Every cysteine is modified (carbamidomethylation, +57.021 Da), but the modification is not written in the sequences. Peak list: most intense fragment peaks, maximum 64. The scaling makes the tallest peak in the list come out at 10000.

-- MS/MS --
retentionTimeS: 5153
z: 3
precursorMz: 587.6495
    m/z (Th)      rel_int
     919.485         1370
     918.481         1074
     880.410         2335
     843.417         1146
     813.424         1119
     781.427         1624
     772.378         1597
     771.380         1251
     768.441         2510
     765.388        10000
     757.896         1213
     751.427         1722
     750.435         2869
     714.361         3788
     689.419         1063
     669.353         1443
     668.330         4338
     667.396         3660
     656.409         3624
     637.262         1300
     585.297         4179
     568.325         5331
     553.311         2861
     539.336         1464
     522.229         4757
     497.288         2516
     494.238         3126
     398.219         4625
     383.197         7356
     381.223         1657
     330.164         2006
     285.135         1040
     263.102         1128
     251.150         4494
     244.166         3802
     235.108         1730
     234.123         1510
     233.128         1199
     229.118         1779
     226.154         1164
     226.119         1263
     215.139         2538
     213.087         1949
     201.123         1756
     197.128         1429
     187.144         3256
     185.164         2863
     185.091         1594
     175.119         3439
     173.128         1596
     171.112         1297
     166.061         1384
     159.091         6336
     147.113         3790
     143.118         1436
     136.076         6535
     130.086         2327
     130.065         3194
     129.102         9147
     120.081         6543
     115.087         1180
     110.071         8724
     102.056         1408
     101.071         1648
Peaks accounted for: 110.071 is immonium H | 120.081 is immonium F | 129.102 is y1-18 | 130.086 is y1-17 | 143.118 is int. VA-28 | 147.113 is y1 | 171.112 is int. VA | 173.128 is int. VT-28 | 185.091 is int. DP-28 | 187.144 is int. TL-28 | 197.128 is int. TL-18 | 201.123 is int. VT | 213.087 is int. DP | 215.139 is int. TL | 226.154 is y2-18 | 229.118 is int. LD | 244.166 is y2 | 251.150 is b2 | 285.135 is int. HF | 330.164 is int. TLD | 381.223 is y3 | 383.197 is y7^2 | 398.219 is b3 | 497.288 is b4 | 522.229 is int. PDTAH | 553.311 is y5 | 568.325 is b5 | 667.396 is b6 | 668.330 is y6 | 750.435 is b7-18 | 765.388 is y7 | 768.441 is b7 | 880.410 is y8
Best match: LHFVAVTLDPDTAHPK
Match confidence: very strong, 99%
Elemental formula: C81H125N21O23 | Calculated mass: 1759.9257 Da | Precursor error: +0.5 ppm | Protein: Erythroid membrane-associated protein (Ermap, Q9JLN5) | Organism: Mus musculus | Order not fixed by the main ion series: L1-H2, T12-A13

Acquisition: Material from Mus musculus was analysed. Sample details: genotype: wild type; material: lung; extract: integral membrane fraction (carbonate-extracted); time: adult. Peptides were produced with trypsin as the protease.